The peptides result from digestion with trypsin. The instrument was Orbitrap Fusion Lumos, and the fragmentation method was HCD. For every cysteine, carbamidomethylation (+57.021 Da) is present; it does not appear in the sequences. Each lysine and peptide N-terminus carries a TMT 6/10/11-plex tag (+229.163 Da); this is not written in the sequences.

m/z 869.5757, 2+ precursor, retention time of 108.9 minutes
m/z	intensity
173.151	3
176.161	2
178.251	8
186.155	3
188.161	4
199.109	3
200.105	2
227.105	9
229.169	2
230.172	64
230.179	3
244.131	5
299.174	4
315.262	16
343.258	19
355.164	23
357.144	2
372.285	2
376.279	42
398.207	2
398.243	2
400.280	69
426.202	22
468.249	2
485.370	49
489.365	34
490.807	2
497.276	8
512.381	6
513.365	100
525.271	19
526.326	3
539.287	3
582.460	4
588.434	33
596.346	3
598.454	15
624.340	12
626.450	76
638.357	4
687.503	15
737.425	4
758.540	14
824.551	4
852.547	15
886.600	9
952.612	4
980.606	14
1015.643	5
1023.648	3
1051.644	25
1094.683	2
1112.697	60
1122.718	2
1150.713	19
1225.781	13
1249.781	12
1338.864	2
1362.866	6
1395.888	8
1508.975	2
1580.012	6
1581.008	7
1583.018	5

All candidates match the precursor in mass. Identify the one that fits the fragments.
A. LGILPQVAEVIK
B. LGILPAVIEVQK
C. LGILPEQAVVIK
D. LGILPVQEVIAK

The peptide is LGILPEQAVVIK (C). b and y ion matches: 15 for A, 11 for B, 21 for C and 11 for D.

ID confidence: 99%
Fragment ions: 376.28 y1; 489.37 y2; 588.43 y3; 687.50 y4; 758.54 y5; 886.60 y6; 1015.64 y7; 1112.70 y8; 1225.78 y9; 1338.86 y10; 1395.89 y11; 343.26 b1; 400.28 b2; 513.37 b3; 626.45 b4; 852.55 b6; 980.61 b7; 1051.64 b8; 1150.71 b9; 1249.78 b10; 1362.87 b11; 1094.68 y8-H2O; 315.26 a1; 372.29 a2; 485.37 a3; 598.45 a4; 824.55 a6; 952.61 a7; 1023.65 a8; 1122.72 a9; 199.11 internal PE-CO; 200.11 internal QA; 227.11 internal PE; 299.17 internal QAV; 355.16 internal PEQ; 398.24 internal QAVV; 426.20 internal PEQA; 468.25 internal LPEQ; 525.27 internal PEQAV; 624.34 internal PEQAVV; 230.17 whole tag